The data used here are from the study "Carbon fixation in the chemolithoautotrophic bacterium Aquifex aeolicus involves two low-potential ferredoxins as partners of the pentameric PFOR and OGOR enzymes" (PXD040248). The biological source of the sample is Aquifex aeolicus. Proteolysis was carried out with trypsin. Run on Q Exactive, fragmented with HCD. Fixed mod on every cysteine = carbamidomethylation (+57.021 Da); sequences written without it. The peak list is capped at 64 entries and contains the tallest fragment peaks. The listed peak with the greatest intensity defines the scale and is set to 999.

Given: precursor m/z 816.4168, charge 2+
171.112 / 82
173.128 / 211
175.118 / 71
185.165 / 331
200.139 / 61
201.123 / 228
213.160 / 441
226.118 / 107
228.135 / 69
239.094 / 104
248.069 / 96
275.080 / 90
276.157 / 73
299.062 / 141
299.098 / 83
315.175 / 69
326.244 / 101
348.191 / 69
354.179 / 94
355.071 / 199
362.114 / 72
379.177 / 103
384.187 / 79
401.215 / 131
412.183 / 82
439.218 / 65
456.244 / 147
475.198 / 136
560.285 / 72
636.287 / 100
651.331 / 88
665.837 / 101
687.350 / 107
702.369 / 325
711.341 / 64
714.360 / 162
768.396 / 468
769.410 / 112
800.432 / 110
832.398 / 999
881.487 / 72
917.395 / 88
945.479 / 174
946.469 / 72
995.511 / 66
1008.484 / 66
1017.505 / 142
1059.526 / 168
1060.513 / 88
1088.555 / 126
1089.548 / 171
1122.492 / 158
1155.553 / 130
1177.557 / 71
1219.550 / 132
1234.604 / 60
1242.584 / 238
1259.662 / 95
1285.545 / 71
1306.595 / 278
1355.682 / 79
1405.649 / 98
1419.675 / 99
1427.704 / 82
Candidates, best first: {"LVISCNLPVQEGM[Oxidation]R": "almost certain"}
PTMs: oxidation on M13
Theoretical neutral mass: 1630.8171 Da
Matched intensity: 48%
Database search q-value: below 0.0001
From protein: NADH dehydrogenase I chain G (nuoG, O66748)
Protein's organism: Aquifex aeolicus
Peaks accounted for:
171.112 / 82 = unknown
173.128 / 211 = unknown
175.118 / 71 = y1+
185.165 / 331 = a2+
200.139 / 61 = unknown
201.123 / 228 = unknown
213.160 / 441 = b2+
226.118 / 107 = unknown
228.135 / 69 = unknown
239.094 / 104 = unknown
248.069 / 96 = unknown
275.080 / 90 = unknown
276.157 / 73 = unknown
299.062 / 141 = unknown
299.098 / 83 = unknown
315.175 / 69 = y3-CH4SO+
326.244 / 101 = b3+
348.191 / 69 = unknown
354.179 / 94 = unknown
355.071 / 199 = unknown
362.114 / 72 = internal SCN
379.177 / 103 = y3+
384.187 / 79 = unknown
401.215 / 131 = unknown
412.183 / 82 = unknown
439.218 / 65 = unknown
456.244 / 147 = unknown
475.198 / 136 = internal ISCN
560.285 / 72 = unknown
636.287 / 100 = unknown
651.331 / 88 = unknown
665.837 / 101 = unknown
687.350 / 107 = b6+
702.369 / 325 = unknown
711.341 / 64 = unknown
714.360 / 162 = unknown
768.396 / 468 = y7-CH4SO+
769.410 / 112 = unknown
800.432 / 110 = b7+
832.398 / 999 = y7+
881.487 / 72 = y8-CH4SO+
917.395 / 88 = unknown
945.479 / 174 = y8+
946.469 / 72 = unknown
995.511 / 66 = unknown
1008.484 / 66 = unknown
1017.505 / 142 = unknown
1059.526 / 168 = y9+
1060.513 / 88 = unknown
1088.555 / 126 = unknown
1089.548 / 171 = unknown
1122.492 / 158 = unknown
1155.553 / 130 = y10-CH4SO+
1177.557 / 71 = unknown
1219.550 / 132 = y10+
1234.604 / 60 = unknown
1242.584 / 238 = y11-CH4SO+
1259.662 / 95 = unknown
1285.545 / 71 = unknown
1306.595 / 278 = y11+
1355.682 / 79 = y12-CH4SO+
1405.649 / 98 = unknown
1419.675 / 99 = y12+
1427.704 / 82 = unknown